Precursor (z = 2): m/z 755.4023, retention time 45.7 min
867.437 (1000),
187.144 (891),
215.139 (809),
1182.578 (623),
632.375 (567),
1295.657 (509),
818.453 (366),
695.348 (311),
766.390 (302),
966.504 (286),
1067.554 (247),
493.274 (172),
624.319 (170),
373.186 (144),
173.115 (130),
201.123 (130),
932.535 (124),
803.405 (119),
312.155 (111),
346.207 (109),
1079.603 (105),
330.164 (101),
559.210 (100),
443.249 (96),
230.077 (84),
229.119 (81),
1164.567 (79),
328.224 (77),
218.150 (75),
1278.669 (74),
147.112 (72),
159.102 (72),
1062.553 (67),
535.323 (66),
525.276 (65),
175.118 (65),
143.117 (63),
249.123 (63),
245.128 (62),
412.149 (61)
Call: TLLDTVTAAMFQAK
Probability correct: 0.99
Formula: C67H112N16O21S
Intensity explained: 73%
Peptide ends: one end was not made by the enzyme
Fragment matches: 147.11 -> y1 | 187.14 -> a2 | 201.12 -> y2-NH3 | 215.14 -> b2 | 218.15 -> y2 | 229.12 -> int LD | 312.16 -> int LDT-H2O | 328.22 -> b3 | 330.16 -> int LDT | 346.21 -> y3 | 443.25 -> b4 | 493.27 -> y4 | 525.28 -> y10-H2O 2+ | 624.32 -> y5 | 695.35 -> y6 | 766.39 -> y7 | 867.44 -> y8 | 966.50 -> y9 | 1067.55 -> y10 | 1164.57 -> y11-H2O | 1182.58 -> y11 | 1295.66 -> y12

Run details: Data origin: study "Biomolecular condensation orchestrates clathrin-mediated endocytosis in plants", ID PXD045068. The sample analysed here came from Arabidopsis thaliana. PSB-D Arabidopsis cell suspension cultures expressing AtEH1-linker-TurboID; biotinylated proteins streptavidin-enriched and digested; LC-MS/MS on Q Exactive; Mascot search; enrichment scored against unrelated-bait TurboID datasets. Experimental condition: strain: PSB-D; material: cell suspension culture. Proteolysis: trypsin. Source instrument: Q Exactive.